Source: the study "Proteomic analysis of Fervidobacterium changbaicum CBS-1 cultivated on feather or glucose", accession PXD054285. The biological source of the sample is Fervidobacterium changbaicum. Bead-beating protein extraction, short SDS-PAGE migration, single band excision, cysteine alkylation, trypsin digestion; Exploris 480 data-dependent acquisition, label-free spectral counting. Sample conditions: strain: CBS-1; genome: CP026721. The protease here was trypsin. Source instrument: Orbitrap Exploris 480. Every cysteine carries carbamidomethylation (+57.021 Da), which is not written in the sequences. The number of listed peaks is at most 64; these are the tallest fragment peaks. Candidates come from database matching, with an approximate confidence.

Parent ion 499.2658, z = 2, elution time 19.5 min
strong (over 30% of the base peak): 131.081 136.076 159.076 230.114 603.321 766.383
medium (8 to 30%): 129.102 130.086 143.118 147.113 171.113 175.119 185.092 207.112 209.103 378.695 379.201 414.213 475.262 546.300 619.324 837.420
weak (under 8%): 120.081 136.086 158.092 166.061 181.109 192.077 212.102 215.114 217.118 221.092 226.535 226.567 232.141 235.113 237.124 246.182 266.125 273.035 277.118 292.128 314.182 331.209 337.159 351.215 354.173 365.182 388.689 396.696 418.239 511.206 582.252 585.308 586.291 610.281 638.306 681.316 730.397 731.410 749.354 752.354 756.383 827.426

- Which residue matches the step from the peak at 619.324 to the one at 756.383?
  gap=137.059; residue=histidine (H); residue mass=137.059

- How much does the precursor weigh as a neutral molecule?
  That works out to 996.517 Da: (m/z − 1.00728) × 2.

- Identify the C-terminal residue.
  The residue is lysine (K).

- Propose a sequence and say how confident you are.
  * AVAHGMANVK (99%)

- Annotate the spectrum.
  y1 +K = 147.113, y2 +V = 246.182, y6 = 619.324, y7 +H = 756.383, y7²⁺ = 378.695, y8 +A = 827.426, y8²⁺ = 414.213, b2 +AV = 171.113, b7 = 638.306, b8 +N = 752.354, y1-H2O = 129.102, y1-NH3 = 130.086, a2 = 143.118